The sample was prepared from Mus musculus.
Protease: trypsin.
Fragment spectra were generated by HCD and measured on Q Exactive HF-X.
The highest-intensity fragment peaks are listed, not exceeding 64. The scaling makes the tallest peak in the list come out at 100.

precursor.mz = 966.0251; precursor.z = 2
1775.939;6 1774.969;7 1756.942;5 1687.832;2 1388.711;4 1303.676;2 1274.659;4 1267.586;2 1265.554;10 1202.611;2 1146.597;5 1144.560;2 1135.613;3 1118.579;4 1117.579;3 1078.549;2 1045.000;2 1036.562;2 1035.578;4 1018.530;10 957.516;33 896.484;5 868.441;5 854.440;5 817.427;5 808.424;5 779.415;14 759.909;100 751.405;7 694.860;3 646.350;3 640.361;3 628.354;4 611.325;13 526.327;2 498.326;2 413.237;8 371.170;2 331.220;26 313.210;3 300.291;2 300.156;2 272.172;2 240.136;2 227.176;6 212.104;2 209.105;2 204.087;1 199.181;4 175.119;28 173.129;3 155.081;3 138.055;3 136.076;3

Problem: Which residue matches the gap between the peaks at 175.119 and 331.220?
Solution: Gap: 156.101 | Match: arginine (R) | Residue mass: 156.101

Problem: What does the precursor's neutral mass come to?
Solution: 1930.036 Da, where the mass equals 2 times (m/z − 1.00728).

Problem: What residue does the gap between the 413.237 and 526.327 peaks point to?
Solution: The interval measures 113.090 and matches leucine or isoleucine (L/I), residue mass 113.084.

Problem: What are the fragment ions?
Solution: y1 = 175.119; a2 = 199.181; b2 = 227.176; int. APA = 240.136; int. LAD = 300.156; y2-H2O = 313.210; y2 = 331.220; int. NQQ = 371.170; b4 = 413.237; a5 = 498.326; b5 = 526.327; y5-NH3 = 611.325; y5 = 628.354; b6 = 640.361; y12²⁺ = 646.350; y13-NH3²⁺ = 694.860; b7-NH3 = 751.405; y14²⁺ = 759.909; y7-NH3 = 779.415; y15-H2O²⁺ = 808.424; y15²⁺ = 817.427; b8 = 896.484; prec-NH3²⁺ = 957.516; y10-NH3 = 1018.530; y10 = 1035.578; b11-H2O = 1117.579; b11-NH3 = 1118.579; b11 = 1135.613; y11-NH3 = 1146.597; y12-NH3 = 1274.659; b13 = 1303.676; y13-NH3 = 1388.711; y16-NH3 = 1687.832; b17 = 1756.942

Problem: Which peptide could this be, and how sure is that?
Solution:
* ILADLNQQAPAPAPAERR, probability 0.99

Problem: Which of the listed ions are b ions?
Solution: b2, b4, b5, b6, b8, b11, b13 and b17.

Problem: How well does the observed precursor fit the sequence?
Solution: That is an error of -1.5 ppm, since the calculated m/z is 966.0265.

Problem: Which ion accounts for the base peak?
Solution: That's y14²⁺ at m/z 759.909, in other words the last 14 residues (LNQQAPAPAPAERR), charge 2+.